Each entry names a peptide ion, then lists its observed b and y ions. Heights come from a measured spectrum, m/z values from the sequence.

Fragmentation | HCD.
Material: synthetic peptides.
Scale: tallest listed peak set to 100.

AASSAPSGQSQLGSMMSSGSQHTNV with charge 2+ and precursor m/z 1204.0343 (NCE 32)
(143.081, 23%) b2,(230.114, 15%) b3
(317.146, 20%) b4,(388.183, 24%) b5
(470.236, 50%) y4,(598.294, 8%) y5
(685.326, 18%) y6,(742.348, 31%) y7
(757.348, 14%) b9,(829.380, 41%) y8
(844.380, 15%) b10,(916.412, 60%) y9
(1010.447, 81%) y20^2,(1045.965, 12%) y21^2
(1047.452, 40%) y10,(1085.522, 7%) b12
(1178.493, 28%) y11,(1265.525, 27%) y12
(1322.546, 100%) y13,(1435.630, 51%) y14
(1563.689, 10%) y15,(1650.721, 35%) y16
(1835.801, 10%) y18

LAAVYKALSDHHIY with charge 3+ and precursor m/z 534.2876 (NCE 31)
(182.081, 14%) y1,(185.128, 89%) b2
(256.166, 24%) b3,(285.145, 2%) y4^2
(295.165, 13%) y2,(323.700, 1%) b6^2
(355.234, 3%) b4,(386.175, 2%) y6^2
(432.224, 20%) y3,(442.717, 1%) y7^2
(478.235, 1%) y8^2,(518.297, 1%) b5
(542.283, 19%) y9^2,(569.283, 24%) y4
(585.319, 2%) b11^2,(623.814, 45%) y10^2
(646.392, 7%) b6,(653.849, 29%) b12^2
(673.349, 24%) y11^2,(684.310, 5%) y5
(708.867, 100%) y12^2,(710.391, 2%) b13^2
(717.429, 7%) b7,(744.386, 68%) y13^2
(771.342, 19%) y6,(884.426, 13%) y7
(955.463, 26%) y8,(1032.572, 1%) b10
(1083.558, 9%) y9,(1169.631, 3%) b11
(1246.621, 5%) y10

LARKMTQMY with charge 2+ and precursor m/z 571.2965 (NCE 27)
(182.081, 35%) y1,(185.128, 10%) b2
(313.122, 42%) y2,(341.230, 8%) b3
(351.210, 4%) b6^2,(415.239, 27%) b7^2
(469.325, 9%) b4,(480.760, 100%) b8^2
(514.754, 5%) y8^2,(542.228, 4%) y4
(600.365, 20%) b5,(701.413, 21%) b6
(829.471, 67%) b7,(957.464, 4%) y7
(960.512, 14%) b8

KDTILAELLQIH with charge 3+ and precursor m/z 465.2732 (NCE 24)
(156.077, 19%) y1,(173.092, 3%) b3^2
(199.113, 1%) y3^2,(244.129, 6%) b2
(255.655, 17%) y4^2,(269.161, 24%) y2
(286.176, 6%) b5^2,(312.197, 22%) y5^2
(321.695, 10%) b6^2,(345.177, 1%) b3
(376.719, 4%) y6^2,(386.216, 13%) b7^2
(397.219, 38%) y3,(412.237, 6%) y7^2
(442.758, 7%) b8^2,(458.261, 34%) b4
(468.779, 1%) y8^2,(499.300, 1%) b9^2
(510.303, 100%) y4,(571.345, 49%) b5
(623.388, 54%) y5,(642.382, 44%) b6
(752.430, 22%) y6,(771.425, 85%) b7
(823.467, 13%) y7,(884.509, 25%) b8
(936.551, 1%) y8,(997.593, 1%) b9

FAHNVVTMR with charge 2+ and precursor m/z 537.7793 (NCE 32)
(175.119, 24%) y1,(306.159, 5%) y2
(356.172, 24%) b3,(407.207, 7%) y3
(428.727, 100%) y7^2,(464.245, 20%) y8^2
(470.215, 10%) b4,(506.276, 21%) y4
(605.344, 23%) y5,(719.387, 68%) y6
(856.446, 14%) y7,(927.483, 6%) y8

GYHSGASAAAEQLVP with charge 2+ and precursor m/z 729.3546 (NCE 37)
(116.071, 62%) y1,(215.139, 19%) y2
(358.151, 17%) b3,(366.159, 12%) b8^2
(401.678, 37%) b9^2,(437.196, 33%) b10^2
(445.183, 14%) b4,(501.717, 18%) b11^2
(502.204, 9%) b5,(573.242, 26%) b6
(660.274, 15%) b7,(731.311, 40%) b8
(802.348, 100%) b9,(873.385, 95%) b10
(1002.428, 50%) b11,(1130.486, 58%) b12
(1243.570, 9%) b13

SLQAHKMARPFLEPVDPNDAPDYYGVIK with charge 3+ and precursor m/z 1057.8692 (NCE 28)
(147.113, 18%) y1,(201.123, 10%) b2
(260.197, 19%) y2,(329.182, 14%) b3
(359.265, 4%) y3,(400.219, 7%) b4
(416.287, 20%) y4,(537.278, 12%) b5
(579.350, 10%) y5,(665.373, 13%) b6
(676.330, 7%) y12^2,(690.882, 6%) b12^2
(742.413, 17%) y6,(755.403, 34%) b13^2
(796.413, 3%) b7,(803.930, 6%) b14^2
(831.904, 8%) y15^2,(853.464, 15%) b15^2
(867.451, 5%) b8,(896.425, 3%) y16^2
(910.977, 100%) b16^2,(954.493, 34%) y8
(1023.552, 7%) b9,(1025.530, 30%) y9
(1074.039, 19%) b19^2,(1075.028, 14%) y19^2
(1109.557, 28%) b20^2,(1140.557, 6%) y10
(1153.079, 3%) y20^2,(1188.597, 6%) y21^2
(1215.597, 14%) b22^2,(1254.117, 9%) y22^2
(1318.165, 8%) y23^2,(1351.653, 45%) y12
(1380.757, 3%) b12,(1407.171, 8%) b25^2
(1422.213, 3%) y25^2,(1456.705, 5%) b26^2
(1466.680, 5%) y13,(1509.799, 14%) b13
(1662.801, 6%) y15,(1820.948, 11%) b16